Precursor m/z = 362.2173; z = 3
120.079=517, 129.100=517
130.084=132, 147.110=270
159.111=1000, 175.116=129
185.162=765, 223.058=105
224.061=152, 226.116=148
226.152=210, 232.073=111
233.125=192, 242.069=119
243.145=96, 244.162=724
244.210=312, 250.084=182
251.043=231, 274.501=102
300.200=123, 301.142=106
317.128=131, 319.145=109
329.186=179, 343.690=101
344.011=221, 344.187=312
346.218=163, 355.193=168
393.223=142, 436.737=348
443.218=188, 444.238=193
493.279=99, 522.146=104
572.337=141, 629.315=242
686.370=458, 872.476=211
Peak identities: 129.10 y1-H2O+, 130.08 y1-NH3+, 147.11 y1+, 185.16 a2+, 226.15 y2-H2O+, 244.16 y2+, 329.19 y9+++, 343.69 y6++, 355.19 y3-H2O+, 393.22 y7++, 436.74 y8++, 443.22 internal NKAE, 444.24 y4+, 493.28 y9++, 686.37 y6+, 872.48 y8+
Sequence: VISVNKAEPK
Match confidence: confident
Modified residues: none | Mass error: +1.2 ppm | Bonds covered: 7 of 9 | Observed mass: 1083.630 Da

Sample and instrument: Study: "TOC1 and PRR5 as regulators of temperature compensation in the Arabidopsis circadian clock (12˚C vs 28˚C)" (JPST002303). Sample organism: Arabidopsis thaliana. Enzymatic digestion was performed using trypsin. Data were collected with HCD fragmentation on Orbitrap Exploris 480.